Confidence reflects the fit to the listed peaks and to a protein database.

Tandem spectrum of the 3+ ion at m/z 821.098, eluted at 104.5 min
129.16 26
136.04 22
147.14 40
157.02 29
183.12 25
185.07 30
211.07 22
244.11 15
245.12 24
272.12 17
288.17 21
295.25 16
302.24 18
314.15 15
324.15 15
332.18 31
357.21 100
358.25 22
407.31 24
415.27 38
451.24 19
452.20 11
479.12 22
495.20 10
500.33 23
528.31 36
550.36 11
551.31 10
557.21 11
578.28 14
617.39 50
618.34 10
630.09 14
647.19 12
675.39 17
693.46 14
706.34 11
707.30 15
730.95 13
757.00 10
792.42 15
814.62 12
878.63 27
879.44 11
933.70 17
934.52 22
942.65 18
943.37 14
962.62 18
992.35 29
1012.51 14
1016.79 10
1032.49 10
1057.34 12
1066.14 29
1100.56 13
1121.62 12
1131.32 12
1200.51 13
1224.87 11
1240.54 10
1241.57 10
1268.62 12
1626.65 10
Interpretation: SPFFVQLEEALTHQNYSIPLK
Confidence: 0.99
Mods: none
Molecular formula: C115H173N27O33
Theoretical neutral mass: 2460.2689 Da
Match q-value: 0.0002
Neutral mass: 2460.272 Da
Interpreted peaks: {"y3": 357.21, "y1": 147.14, "b3": 332.18, "b2": 185.07, "y17 2+": 992.35, "a2": 157.02, "y15 2+": 878.63, "y1-H2O": 129.16, "b4": 479.12, "imm Y": 136.04, "y3 M+1": 358.25, "a4": 451.24, "y16 2+": 942.65, "y8": 962.62, "b3-H2O": 314.15, "y20 3+": 792.42, "b5": 578.28, "y10": 1200.51, "b14 2+": 814.62, "b6": 706.34, "y9 2+ or a5": 550.36}

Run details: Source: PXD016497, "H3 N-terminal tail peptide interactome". Sample origin: Xenopus laevis. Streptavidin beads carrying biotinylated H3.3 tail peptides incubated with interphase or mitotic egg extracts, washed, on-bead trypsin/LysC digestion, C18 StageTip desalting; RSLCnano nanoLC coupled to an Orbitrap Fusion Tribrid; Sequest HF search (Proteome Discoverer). Proteolysis was carried out with trypsin. Fragmentation = HCD. Low-resolution MS/MS; allow 0.5 m/z on fragment masses.